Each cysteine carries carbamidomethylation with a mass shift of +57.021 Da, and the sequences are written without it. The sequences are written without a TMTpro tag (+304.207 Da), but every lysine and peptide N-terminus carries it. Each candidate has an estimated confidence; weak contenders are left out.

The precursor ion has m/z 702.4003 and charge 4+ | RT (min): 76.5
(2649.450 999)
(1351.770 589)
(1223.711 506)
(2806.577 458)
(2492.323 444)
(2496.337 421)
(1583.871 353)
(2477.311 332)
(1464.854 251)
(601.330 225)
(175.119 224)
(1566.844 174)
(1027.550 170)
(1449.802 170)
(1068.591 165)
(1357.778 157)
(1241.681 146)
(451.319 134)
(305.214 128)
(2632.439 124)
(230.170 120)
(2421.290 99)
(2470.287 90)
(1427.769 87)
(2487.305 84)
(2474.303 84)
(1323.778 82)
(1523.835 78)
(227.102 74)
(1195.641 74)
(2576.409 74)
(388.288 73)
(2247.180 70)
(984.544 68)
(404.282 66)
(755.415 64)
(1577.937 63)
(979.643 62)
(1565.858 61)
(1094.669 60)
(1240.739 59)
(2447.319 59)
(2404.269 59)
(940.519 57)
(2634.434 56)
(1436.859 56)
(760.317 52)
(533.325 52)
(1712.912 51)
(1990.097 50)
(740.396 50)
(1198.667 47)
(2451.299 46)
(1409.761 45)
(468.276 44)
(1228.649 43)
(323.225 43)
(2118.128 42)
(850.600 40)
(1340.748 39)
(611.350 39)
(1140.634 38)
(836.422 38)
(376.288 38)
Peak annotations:
175.119: y1 +R
601.330: y5
1357.778: y12
1583.871: y14 +PE
1712.912: y15 +E
404.282: b1 +V
533.325: b2 +E
1094.669: b4 +EK
1223.711: b5 +E
1449.802: b7 +PE
940.519: y8-NH3
1027.550: y9-NH3
1140.634: y10-NH3
1241.681: y11-NH3
1340.748: y12-NH3
1565.858: y14-H2O
1566.844: y14-NH3
376.288: a1
2806.577: prec
305.214: cleaved tag
Best hit: VEEKEPEVTISSIRPISER (0.90)
Formula: C110[13C]14H210N28[15N]4O40; Explained intensity: 36%; Protein: ADP-ribosylation factor GTPase-activating protein 2 (Arfgap2, Q99K28); Taxon: Mus musculus; Neutral mass: 2805.572 Da
Apparently also in the isolation window: KLEEDQIIMEDQNCK/4 at m/z 702.13, with y1 451.319, y2 611.350, b2 850.600, b3 979.643, b6 1351.770, b7 1464.854, b8 1577.937

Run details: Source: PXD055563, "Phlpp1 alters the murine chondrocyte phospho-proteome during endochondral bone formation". Organism: Mus musculus. Conditions of this sample: material: chondrocytes; extract: total protein (unenriched); fraction: 10. Proteins were proteolysed with trypsin. The experiment used Orbitrap Fusion Lumos as its mass spectrometer.